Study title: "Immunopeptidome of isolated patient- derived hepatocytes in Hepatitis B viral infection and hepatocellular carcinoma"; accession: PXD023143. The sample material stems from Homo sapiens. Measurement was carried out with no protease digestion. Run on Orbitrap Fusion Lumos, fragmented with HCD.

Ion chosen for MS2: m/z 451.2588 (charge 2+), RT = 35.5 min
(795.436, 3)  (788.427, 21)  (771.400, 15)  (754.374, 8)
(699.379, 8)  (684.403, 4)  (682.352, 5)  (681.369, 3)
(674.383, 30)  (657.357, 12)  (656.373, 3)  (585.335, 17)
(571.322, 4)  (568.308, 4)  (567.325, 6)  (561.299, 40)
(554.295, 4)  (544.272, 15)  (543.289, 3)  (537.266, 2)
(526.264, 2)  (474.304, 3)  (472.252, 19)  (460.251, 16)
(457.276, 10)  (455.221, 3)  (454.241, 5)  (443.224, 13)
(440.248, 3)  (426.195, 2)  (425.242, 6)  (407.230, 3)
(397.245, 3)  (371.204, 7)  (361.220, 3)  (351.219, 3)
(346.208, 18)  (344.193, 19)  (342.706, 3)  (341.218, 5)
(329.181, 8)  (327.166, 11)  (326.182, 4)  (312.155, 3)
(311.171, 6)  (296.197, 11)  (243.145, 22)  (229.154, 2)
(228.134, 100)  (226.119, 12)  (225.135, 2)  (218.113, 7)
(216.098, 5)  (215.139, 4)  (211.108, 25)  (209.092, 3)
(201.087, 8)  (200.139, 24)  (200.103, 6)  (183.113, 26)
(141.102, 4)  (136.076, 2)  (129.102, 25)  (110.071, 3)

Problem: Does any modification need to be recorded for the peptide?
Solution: Modifications to report: none.

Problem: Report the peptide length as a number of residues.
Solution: Residue count: 8.

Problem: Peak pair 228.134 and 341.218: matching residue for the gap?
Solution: The gap equals 113.084 and corresponds to leucine or isoleucine (L/I), which has a residue mass of 113.084.

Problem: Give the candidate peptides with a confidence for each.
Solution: LNITNKQA (confidence 0.99)

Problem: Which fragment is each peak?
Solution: 228.134 -> b2 | 561.299 -> y5 | 674.383 -> y6 | 211.108 -> b2-17 | 200.139 -> a2 | 243.145 -> int. NK | 788.427 -> y7 | 344.193 -> int. TNK | 472.252 -> int. TNKQ | 346.208 -> y3 | 460.251 -> y4 | 544.272 -> y5-17 | 771.400 -> y7-17 | 443.224 -> y4-17 | 657.357 -> y6-17 | 457.276 -> int. ITNK | 201.087 -> y2-17 | 329.181 -> y3-17 | 371.204 -> int. NKQ | 218.113 -> y2 | 425.242 -> b4-17 | 200.103 -> y2-18 | 341.218 -> b3 | 216.098 -> int. TN | 215.139 -> int. IT | 326.182 -> int. TNK-18 | 684.403 -> b6 | 543.289 -> y5-18 | 342.706 -> b6(2+) | 795.436 -> b7-17 | 656.373 -> y6-18